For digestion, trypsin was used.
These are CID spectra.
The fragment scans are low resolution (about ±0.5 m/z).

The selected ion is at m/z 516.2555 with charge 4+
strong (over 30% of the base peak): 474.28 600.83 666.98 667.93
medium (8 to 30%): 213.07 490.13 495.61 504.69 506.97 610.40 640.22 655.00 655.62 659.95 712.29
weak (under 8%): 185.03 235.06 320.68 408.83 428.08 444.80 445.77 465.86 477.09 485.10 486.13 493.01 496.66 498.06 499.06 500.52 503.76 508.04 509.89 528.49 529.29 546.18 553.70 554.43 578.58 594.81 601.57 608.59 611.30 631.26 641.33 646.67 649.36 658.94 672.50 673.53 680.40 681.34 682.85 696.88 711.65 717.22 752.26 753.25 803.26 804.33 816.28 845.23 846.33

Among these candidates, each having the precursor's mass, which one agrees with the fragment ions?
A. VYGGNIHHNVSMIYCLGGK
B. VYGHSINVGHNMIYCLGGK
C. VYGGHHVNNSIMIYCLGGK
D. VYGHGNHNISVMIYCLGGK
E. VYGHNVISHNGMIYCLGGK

E, namely VYGHNVISHNGMIYCLGGK. Matched ions (b and y): 14 for A, 14 for B, 13 for C, 14 for D and 16 for E.

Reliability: 0.99
Fragment annotation: b9-H2O²⁺ or b9-NH3²⁺ 495.61; b9²⁺ 504.69; y17³⁺ 600.83; y6 640.22; b12²⁺ 655.62; y13²⁺ 696.88; b13²⁺ 712.29